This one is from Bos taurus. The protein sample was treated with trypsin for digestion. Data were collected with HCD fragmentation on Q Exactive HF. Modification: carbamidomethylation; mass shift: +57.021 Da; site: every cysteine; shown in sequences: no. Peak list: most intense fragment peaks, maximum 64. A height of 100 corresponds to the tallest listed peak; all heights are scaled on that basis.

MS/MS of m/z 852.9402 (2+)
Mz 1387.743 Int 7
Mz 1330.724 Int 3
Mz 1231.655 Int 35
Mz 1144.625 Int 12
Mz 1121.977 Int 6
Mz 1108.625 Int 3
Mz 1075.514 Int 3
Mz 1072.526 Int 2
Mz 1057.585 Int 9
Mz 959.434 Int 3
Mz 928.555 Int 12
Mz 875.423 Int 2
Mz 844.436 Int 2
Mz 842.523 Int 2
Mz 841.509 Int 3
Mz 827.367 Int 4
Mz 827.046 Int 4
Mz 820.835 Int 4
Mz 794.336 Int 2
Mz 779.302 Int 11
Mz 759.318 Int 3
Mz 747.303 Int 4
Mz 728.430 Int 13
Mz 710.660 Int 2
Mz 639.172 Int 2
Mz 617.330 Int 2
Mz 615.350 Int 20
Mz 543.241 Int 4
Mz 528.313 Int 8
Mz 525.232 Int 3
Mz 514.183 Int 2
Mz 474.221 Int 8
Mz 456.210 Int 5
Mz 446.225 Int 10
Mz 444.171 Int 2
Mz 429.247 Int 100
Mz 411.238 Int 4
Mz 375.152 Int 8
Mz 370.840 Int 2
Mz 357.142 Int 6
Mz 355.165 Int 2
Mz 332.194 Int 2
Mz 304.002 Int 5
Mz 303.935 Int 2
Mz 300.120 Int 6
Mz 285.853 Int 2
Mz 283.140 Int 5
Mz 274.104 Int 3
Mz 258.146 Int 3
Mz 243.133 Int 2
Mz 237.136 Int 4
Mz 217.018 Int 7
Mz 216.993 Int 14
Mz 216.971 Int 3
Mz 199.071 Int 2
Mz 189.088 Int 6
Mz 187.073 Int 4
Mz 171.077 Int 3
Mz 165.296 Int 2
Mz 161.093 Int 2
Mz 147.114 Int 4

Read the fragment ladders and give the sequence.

Precursor m/z 852.9402, charge 2+, neutral mass 1703.866 Da.

y ions, from the C-terminus, starting at water plus a proton (19.018):
y1 147.114: +128.096 = K
y3 332.194: +185.080 = possibly A + N, or G + Q (order not shown)
y4 429.247: +97.053 = P
y5 528.313: +99.066 = V
y6 615.350: +87.037 = S
y7 728.430: +113.080 = L/I
y8 841.509: +113.079 = L/I
y9 928.555: +87.046 = S
y10 1057.585: +129.030 = E
y11 1144.625: +87.040 = S
y12 1231.655: +87.030 = S
y13 1330.724: +99.069 = V
y14 1387.743: +57.019 = G
Delta mass, final y ion to intact peptide (MH+): 317.13 = possibly M + W (order not shown)

The b-ion series, read from the N-terminus, with a start of 1.007 (one proton):
b2 189.088: +188.081 = possibly G + M, or S + T (order not shown)
b ion 375.152: +186.064 = possibly W, or A + D, or E + G (order not shown)
b ion 474.221: +99.069 = V

The complement of y 1387.743 lies 129.05 from b 189.088: E

Reading, N- to C-terminus: {188.081}EGVSSESLLSVP{185.080}K (unresolved stretches are given as masses). L is written for L/I.

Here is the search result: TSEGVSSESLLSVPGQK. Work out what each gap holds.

- TS: calculated 188.080, observed 188.081
- GQ: calculated 185.080, observed 185.080
The whole peptide comes to 1703.858 Da, against 1703.866 measured.

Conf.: firm, 99%
Peak annotations: 147.114 is y1, 161.093 is a2, 171.077 is b2-H2O, 187.073 is EG internal, 189.088 is b2, 258.146 is y2-NH3, 274.104 is SEG internal, 283.140 is PGQ internal, 300.120 is b3-H2O, 332.194 is y3, 357.142 is b4-H2O, 375.152 is b4, 411.238 is y4-H2O, 429.247 is y4, 446.225 is a5, 456.210 is b5-H2O, 474.221 is b5, 528.313 is y5, 543.241 is b6-H2O, 615.350 is y6, 728.430 is y7, 759.318 is b8-H2O, 841.509 is y8, 928.555 is y9, 959.434 is b10-H2O, 1057.585 is y10, 1072.526 is b11-H2O, 1144.625 is y11, 1231.655 is y12, 1330.724 is y13, 1387.743 is y14